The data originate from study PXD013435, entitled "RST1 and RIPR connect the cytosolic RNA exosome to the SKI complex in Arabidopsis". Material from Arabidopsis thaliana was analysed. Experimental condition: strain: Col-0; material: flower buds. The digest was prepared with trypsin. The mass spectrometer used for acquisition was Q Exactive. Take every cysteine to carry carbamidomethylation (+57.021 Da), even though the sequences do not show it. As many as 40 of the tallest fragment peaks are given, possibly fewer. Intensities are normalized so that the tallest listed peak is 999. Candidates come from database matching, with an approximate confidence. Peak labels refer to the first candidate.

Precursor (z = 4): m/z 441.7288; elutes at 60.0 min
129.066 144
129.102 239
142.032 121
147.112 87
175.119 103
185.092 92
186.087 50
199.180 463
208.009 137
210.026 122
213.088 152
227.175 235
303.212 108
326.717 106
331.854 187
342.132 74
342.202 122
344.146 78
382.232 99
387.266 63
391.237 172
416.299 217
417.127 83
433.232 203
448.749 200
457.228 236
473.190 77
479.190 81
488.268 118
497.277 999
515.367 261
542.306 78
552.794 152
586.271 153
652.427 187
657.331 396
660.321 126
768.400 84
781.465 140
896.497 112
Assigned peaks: 147.112 = y1 +K, 303.212 = y2 +R, 416.299 = y3 +I, 515.367 = y4 +V, 652.427 = y5 +H, 326.717 = y5(2+), 781.465 = y6 +E, 391.237 = y6(2+), 896.497 = y7 +D, 448.749 = y7(2+), 497.277 = y8(2+) +P, 331.854 = y8(3+), 227.175 = b2 +LL, 342.202 = b3 +D, 457.228 = b4 +D, 586.271 = b5 +E, 129.102 = y1-H2O, 382.232 = y6-H2O(2+), 488.268 = y8-H2O(2+), 552.794 = y9-NH3(2+), 199.180 = a2, 185.092 = PD-CO internal, 186.087 = GQ internal, 213.088 = PD internal, 342.132 = PDE internal, 344.146 = LDD internal, 417.127 = DDEG internal, 473.190 = LDDE internal, 479.190 = PDEH internal
ID: LLDDEGQPDEHVIRK, very high, 99%
Elemental formula: C75H122N22O27; Calculated monoisotopic mass: 1762.8850 Da; Matched intensity: 77%; Bonds covered: 12 of 14; Neutral mass: 1762.886 Da; Stretches of unproven order: G6-Q7